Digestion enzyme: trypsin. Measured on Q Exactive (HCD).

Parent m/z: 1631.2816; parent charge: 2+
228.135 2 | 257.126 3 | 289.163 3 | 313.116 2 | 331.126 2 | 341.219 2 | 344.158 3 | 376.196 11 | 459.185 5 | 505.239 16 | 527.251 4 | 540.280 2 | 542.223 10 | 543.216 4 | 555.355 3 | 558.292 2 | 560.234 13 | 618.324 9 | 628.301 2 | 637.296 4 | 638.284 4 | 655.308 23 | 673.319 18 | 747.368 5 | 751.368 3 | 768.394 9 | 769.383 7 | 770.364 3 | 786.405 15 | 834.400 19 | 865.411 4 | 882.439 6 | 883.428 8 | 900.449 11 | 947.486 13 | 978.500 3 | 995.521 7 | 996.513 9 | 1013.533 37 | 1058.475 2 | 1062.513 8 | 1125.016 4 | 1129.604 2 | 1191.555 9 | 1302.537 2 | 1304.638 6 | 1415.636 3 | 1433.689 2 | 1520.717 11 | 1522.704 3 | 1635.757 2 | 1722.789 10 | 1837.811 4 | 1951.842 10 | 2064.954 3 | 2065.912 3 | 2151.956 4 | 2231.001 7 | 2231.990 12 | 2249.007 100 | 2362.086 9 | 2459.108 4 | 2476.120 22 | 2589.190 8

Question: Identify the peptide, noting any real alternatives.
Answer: DSQQTLINIPSLNDSDSEIEDISEIESNR
Estimated probability: 99%
Next best: none

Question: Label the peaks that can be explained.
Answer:
internal IN: 228.135
internal QQ: 257.126
y2: 289.163
b3-H2O: 313.116
b3: 331.126
internal LIN: 341.219
internal SQQ: 344.158
y3: 376.196
b4: 459.185
y4: 505.239
internal PSLND: 527.251
b5-H2O: 542.223
b5: 560.234
y5: 618.324
b6-H2O: 655.308
b6: 673.319
y6: 747.368
b7-H2O: 768.394
b7-NH3: 769.383
b7: 786.405
y7: 834.400
b8-H2O: 882.439
b8-NH3: 883.428
b8: 900.449
y8: 947.486
b9-H2O: 995.521
b9-NH3: 996.513
b9: 1013.533
y9: 1062.513
y20²⁺: 1125.016
y10: 1191.555
y11: 1304.638
y12: 1433.689
y13: 1520.717
y14: 1635.757
y15: 1722.789
y16: 1837.811
y17: 1951.842
y18: 2064.954
y19: 2151.956
y20-H2O: 2231.001
y20-NH3: 2231.990
y20: 2249.007
y21: 2362.086
y22-NH3: 2459.108

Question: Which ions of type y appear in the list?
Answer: y2, y3, y4, y5, y6, y7, y8, y9, y10, y11, y12, y13, y14, y15, y16, y17, y18, y19, y20 and y21.

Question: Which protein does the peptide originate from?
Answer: Tight junction protein 2 (TJP2, Q9UDY2), residues 384 to 412.

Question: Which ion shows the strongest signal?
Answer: The identity of the m/z 2249.007 peak is y20: the last 20 residues (PSLNDSDSEIEDISEIESNR), charge 1+.